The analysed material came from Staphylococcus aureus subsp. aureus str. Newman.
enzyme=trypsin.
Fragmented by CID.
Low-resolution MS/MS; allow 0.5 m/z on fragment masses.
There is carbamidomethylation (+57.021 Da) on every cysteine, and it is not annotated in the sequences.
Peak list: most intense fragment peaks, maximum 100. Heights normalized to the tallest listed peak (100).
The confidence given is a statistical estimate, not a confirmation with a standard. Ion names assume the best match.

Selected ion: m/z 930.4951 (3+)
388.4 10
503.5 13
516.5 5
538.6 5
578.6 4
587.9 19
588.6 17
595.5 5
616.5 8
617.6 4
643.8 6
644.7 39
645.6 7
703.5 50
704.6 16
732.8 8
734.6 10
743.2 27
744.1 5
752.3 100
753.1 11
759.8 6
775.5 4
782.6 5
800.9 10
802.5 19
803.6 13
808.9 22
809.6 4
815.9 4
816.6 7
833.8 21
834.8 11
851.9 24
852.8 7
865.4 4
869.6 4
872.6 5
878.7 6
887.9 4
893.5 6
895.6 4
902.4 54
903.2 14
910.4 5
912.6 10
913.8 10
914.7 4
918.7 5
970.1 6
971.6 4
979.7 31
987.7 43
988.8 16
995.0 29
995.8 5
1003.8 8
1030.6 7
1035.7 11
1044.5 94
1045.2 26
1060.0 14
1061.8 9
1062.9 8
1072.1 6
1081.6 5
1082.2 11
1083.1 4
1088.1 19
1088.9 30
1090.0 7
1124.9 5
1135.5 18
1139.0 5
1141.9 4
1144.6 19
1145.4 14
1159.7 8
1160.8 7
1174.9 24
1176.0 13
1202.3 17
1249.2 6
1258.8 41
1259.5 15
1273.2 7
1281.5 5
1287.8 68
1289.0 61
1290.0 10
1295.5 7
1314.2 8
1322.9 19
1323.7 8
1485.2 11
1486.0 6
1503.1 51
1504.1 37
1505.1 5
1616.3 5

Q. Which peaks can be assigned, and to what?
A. y4+ 388.4; y5+ +D 503.5; y6+ +I 616.5; y7+ +S 703.5; y8+ +V 802.5; y10+ +GQ 987.7; y11+ +T 1088.9; y12+ +A 1159.7; y15+ +PDM 1503.1; y15++ 752.3; y16++ +I 808.9; y17++ +L 865.4; b6+ 734.6; b7+ +V 833.8; b9+ +PM 1061.8; b10+ +L 1174.9; b10++ 587.9; b11+ +I 1287.8; b11++ 644.7; b15++ 851.9; b16++ +T 902.4; y15-H2O++ 743.2; b21-H2O++ 1135.5; b8-H2O+ or y9-H2O+ 912.6; b8-NH3+ or y9-NH3+ 913.8; y6+ isotope 617.6; y7+ isotope 704.6; y8+ isotope 803.6; b7+ isotope 834.8; y10+ isotope 988.8; y11+ isotope 1090.0; y12+ isotope 1160.8; b11+ isotope 1289.0; y15+ isotope 1504.1

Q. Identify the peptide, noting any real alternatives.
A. RVSPFFVPMLIPDMATGQVSIDLGAK
Reliability: 0.99
Alternatives: none

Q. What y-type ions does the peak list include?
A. y4, y5, y6, y7, y8, y10, y11, y12, y15, y16 and y17.